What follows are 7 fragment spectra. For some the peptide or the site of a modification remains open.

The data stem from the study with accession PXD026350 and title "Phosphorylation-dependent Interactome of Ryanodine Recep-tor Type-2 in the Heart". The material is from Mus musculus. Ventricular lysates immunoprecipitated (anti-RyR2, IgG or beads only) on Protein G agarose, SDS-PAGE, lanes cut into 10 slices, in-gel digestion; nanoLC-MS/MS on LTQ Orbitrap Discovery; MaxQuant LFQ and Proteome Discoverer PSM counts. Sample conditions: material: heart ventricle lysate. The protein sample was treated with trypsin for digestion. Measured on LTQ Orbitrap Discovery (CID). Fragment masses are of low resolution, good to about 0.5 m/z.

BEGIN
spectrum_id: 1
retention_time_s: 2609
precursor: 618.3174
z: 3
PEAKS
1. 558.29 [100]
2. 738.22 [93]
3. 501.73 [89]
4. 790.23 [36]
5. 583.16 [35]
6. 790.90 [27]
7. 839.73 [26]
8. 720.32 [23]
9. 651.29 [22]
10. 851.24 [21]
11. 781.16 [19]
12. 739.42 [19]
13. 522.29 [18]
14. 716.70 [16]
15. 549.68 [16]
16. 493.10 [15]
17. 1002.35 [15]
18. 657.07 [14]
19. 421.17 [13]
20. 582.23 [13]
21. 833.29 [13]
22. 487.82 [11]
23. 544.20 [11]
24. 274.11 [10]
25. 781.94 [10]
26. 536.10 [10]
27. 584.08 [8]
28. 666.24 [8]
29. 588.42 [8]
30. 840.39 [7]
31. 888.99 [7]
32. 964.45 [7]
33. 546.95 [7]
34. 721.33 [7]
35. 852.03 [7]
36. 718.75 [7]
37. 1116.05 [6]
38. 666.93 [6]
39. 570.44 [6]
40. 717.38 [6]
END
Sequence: (cam)-KC(cam)SSLQQLISETM(ox)VR
Conf.: tentative
Assigned peaks: 274.11 is y2 | 421.17 is y3 | 501.73 is b8²⁺ | 522.29 is y4 | 546.95 is y9²⁺ | 549.68 is b9-NH3²⁺ or b9-H2O²⁺ | 558.29 is b9²⁺ | 651.29 is y5 | 666.24 is b11²⁺ | 716.70 is b12²⁺ | 720.32 is y6-H2O | 738.22 is y6 | 739.42 is y6 iso1 | 790.23 is b13²⁺ | 839.73 is b14²⁺ | 851.24 is y7 | 964.45 is y8 | 1002.35 is b8

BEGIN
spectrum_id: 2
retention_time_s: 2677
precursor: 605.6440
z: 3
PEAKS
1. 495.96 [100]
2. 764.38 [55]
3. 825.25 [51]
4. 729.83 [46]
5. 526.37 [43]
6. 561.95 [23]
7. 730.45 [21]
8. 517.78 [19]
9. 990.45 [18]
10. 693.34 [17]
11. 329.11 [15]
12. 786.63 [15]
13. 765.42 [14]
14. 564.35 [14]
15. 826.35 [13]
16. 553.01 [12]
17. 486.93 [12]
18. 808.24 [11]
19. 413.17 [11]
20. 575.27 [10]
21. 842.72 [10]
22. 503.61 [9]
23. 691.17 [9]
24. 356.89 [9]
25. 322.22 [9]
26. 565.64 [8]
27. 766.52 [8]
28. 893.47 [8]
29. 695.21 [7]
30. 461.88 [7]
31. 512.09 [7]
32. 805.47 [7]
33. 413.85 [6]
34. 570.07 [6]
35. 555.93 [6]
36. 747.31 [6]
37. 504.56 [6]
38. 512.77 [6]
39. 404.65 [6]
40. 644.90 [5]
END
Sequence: (cam)-WLKEPNPEAEELFR
Conf.: good
Chemical formula: C83H123N21O25; Monoisotopic mass: 1813.8999 Da; Intensity explained: 74%; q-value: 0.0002; Protein match: Ryanodine receptor 2 (Ryr2, E9Q401); Residues: 3383-3396
Assigned peaks: 322.22 is y2 | 329.11 is a2 | 413.17 is b6²⁺ | 461.88 is b7²⁺ | 486.93 is y8-H2O²⁺ or y12³⁺ | 495.96 is y8²⁺ | 526.37 is b8²⁺ | 553.01 is y9²⁺ or b9-H2O²⁺ | 561.95 is b9²⁺ | 564.35 is y4 | 691.17 is b11²⁺ | 693.34 is y5 | 729.83 is y12²⁺ | 764.38 is y6 | 765.42 is y6 iso1 | 786.63 is y13²⁺ | 825.25 is b6 | 826.35 is b6 iso1 | 893.47 is y7 | 990.45 is y8

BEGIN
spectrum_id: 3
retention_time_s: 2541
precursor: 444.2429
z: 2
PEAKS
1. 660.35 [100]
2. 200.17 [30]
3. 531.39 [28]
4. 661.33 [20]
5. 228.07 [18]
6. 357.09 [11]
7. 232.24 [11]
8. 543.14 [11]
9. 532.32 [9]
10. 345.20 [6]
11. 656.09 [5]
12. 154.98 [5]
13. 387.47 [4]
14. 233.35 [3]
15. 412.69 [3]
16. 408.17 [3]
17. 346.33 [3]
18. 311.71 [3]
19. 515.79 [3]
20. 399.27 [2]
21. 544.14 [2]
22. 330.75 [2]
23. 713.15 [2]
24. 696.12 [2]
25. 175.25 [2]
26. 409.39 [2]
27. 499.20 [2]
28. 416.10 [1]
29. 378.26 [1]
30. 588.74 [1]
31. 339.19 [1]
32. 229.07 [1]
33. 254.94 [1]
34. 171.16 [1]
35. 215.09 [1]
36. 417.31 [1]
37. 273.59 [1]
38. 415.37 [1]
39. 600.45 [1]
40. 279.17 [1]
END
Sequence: (cam)-GLEWIGR
Conf.: fair
Assigned peaks: 200.17 is a2 | 228.07 is b2 | 232.24 is y2 | 330.75 is y5²⁺ | 345.20 is y3 | 357.09 is b3 | 387.47 is y6²⁺ | 531.39 is y4 | 532.32 is y4 iso1 | 543.14 is b4 | 544.14 is b4 iso1 | 660.35 is y5 | 661.33 is y5 iso1 | 713.15 is b6

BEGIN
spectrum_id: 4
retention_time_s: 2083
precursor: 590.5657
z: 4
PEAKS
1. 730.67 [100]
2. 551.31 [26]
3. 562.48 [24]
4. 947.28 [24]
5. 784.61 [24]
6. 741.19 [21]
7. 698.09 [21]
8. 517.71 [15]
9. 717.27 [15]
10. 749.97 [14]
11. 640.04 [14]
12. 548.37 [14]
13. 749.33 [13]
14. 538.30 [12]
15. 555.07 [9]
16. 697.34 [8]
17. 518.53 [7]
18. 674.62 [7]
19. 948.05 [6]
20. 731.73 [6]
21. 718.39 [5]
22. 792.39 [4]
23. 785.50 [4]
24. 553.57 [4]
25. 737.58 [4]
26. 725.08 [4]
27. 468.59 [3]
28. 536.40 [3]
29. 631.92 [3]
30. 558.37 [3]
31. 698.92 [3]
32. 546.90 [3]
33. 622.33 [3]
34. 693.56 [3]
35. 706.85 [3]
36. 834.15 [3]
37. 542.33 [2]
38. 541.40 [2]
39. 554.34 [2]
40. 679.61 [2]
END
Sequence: (cam)-LPAKPEVSSDEDVQYRVITR
Conf.: fair
Assigned peaks: 541.40 is b10²⁺ | 640.04 is y10²⁺ | 693.56 is b6 | 697.34 is y11²⁺ | 730.67 is y19³⁺ | 741.19 is y12²⁺ | 784.61 is y13²⁺ | 792.39 is b7 | 834.15 is y14²⁺ | 947.28 is y16²⁺

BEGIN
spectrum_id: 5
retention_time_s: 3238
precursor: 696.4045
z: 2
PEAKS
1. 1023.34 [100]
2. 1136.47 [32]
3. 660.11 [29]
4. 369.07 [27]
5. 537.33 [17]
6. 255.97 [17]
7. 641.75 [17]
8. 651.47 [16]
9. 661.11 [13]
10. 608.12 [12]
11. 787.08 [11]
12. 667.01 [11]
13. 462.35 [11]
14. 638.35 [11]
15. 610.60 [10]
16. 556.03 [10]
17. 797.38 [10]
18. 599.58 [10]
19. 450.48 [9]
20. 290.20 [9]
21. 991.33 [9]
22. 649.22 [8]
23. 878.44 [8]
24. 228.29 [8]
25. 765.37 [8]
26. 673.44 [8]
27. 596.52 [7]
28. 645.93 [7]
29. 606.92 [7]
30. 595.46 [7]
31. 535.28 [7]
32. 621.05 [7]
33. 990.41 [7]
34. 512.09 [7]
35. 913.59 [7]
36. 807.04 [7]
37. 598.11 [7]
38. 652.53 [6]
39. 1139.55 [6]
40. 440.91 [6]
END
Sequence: unassigned

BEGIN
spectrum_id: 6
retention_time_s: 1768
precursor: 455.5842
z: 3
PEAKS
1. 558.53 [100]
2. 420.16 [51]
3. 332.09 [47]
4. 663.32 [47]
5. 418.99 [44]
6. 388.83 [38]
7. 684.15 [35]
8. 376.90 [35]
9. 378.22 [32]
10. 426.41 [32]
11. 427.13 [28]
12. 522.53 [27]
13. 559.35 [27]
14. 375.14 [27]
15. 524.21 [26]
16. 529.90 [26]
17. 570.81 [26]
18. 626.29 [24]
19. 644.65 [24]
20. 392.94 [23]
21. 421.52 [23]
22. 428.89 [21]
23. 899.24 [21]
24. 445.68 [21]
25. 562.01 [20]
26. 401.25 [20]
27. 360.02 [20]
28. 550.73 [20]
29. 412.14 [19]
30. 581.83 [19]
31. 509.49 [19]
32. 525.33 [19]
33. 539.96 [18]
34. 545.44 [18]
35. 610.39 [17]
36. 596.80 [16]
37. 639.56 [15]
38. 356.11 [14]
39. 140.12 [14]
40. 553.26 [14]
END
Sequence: unassigned

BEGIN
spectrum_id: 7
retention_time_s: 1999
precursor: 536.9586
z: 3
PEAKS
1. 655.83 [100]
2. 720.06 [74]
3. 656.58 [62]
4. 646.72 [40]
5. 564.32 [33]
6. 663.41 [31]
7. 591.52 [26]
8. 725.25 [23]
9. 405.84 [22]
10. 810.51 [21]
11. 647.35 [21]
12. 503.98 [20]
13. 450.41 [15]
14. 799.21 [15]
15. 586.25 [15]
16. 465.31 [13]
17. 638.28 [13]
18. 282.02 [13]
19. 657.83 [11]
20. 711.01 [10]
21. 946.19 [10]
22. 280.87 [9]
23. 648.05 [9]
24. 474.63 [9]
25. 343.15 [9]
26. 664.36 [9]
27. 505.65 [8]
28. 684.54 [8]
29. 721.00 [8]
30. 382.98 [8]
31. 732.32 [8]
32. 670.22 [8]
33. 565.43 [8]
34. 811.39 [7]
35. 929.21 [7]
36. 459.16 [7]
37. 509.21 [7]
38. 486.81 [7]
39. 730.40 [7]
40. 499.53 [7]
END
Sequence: (cam)-LKENQEFVNFRK
Conf.: good
Chemical formula: C72H113N21O21; Monoisotopic mass: 1607.8420 Da; Intensity explained: 52%; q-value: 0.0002; Protein match: Protein NipSnap homolog 2 (Nipsnap2, O55126); Residues: 139-150
Assigned peaks: 405.84 is y6²⁺ | 450.41 is y3 | 564.32 is y4 | 565.43 is y4 iso1 | 591.52 is y9²⁺ | 655.83 is y10²⁺ | 663.41 is y5 | 664.36 is y5 iso1 | 670.22 is b5 | 711.01 is y11-H2O²⁺ | 720.06 is y11²⁺ | 732.32 is b11²⁺ | 799.21 is b6 | 810.51 is y6 | 811.39 is y6 iso1